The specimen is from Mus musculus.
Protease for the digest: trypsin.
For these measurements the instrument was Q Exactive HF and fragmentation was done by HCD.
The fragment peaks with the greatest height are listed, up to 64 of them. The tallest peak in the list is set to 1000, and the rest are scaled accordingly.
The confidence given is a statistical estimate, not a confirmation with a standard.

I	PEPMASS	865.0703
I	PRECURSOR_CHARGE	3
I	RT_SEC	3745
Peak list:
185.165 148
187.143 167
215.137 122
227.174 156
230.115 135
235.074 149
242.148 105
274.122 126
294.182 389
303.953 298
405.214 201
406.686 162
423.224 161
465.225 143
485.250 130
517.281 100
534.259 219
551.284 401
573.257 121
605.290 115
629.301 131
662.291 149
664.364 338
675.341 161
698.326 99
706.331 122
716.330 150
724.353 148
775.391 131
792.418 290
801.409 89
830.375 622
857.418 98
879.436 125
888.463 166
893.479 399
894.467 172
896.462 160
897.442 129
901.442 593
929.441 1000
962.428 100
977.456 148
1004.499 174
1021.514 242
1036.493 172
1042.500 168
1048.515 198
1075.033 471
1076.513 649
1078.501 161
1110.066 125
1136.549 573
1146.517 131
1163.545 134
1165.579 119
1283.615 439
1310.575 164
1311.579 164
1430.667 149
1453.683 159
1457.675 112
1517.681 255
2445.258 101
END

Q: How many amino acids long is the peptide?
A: Length: 23 residues.

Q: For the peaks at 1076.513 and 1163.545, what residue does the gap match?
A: The spacing comes out at 87.032. That corresponds to serine (S), residue mass 87.032.

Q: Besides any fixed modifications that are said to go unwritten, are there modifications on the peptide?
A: Yes, namely oxidation on M13.

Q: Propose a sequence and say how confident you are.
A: RAGAEGSSNVFSM[+15.9949]FDQTQIQEFK 0.99

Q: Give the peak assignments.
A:
* 929.44 = b10
* 1076.51 = b11
* 830.38 = b9
* 1136.55 = y9
* 1283.62 = y10
* 551.28 = y4
* 893.48 = y7
* 294.18 = y2
* 664.36 = y5
* 792.42 = y6
* 1517.68 = y12
* 1021.51 = y8
* 534.26 = y4-NH3
* 405.21 = y3-H2O
* 1048.52 = a11
* 1004.50 = y8-NH3
* 1310.58 = b13
* 1311.58 = b13 isotope
* 406.69 = b9-H2O++
* 423.22 = y3
* 716.33 = b8
* 235.07 = int SM[+15.9949]
* 1430.67 = y11
* 465.23 = b10++
* 230.12 = int QT
* 1163.55 = b12
* 629.30 = b7
* 1146.52 = b12-NH3
* 775.39 = y6-NH3
* 485.25 = b5
* 242.15 = int QI
* 698.33 = b8-H2O